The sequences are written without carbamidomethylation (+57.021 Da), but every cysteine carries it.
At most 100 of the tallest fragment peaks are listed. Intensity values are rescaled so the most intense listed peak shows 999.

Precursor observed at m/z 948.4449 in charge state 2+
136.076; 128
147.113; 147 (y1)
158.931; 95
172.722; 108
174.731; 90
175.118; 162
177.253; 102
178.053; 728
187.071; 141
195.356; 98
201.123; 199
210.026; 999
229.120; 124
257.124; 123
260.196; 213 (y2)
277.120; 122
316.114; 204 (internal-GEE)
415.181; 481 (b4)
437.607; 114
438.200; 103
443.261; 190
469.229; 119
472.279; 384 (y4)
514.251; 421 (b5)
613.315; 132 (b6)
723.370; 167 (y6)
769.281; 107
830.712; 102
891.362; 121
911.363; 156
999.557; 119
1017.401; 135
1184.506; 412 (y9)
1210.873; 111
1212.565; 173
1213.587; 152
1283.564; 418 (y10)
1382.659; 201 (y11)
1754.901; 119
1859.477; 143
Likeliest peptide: VGEEVVVCDWHNPDLK (fairly high, 90%)
Modified residues: only the fixed ones | Chemical formula: C83H126N22O27S | Calculated monoisotopic mass: 1894.8883 Da | Backbone bonds with an ion: 8 of 15 | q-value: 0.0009 | Stretches of unproven order: V1-E4, C8-W10, H11-N12, P13-D14

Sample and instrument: Experimental condition: organism: human gut metagenome; material: feces; clinical group: healthy; extract: protein fraction from sequential DNA/RNA/protein extraction, in-gel tryptic digest. The digesting enzyme was trypsin. Tandem mass spectra were obtained on Q Exactive HF.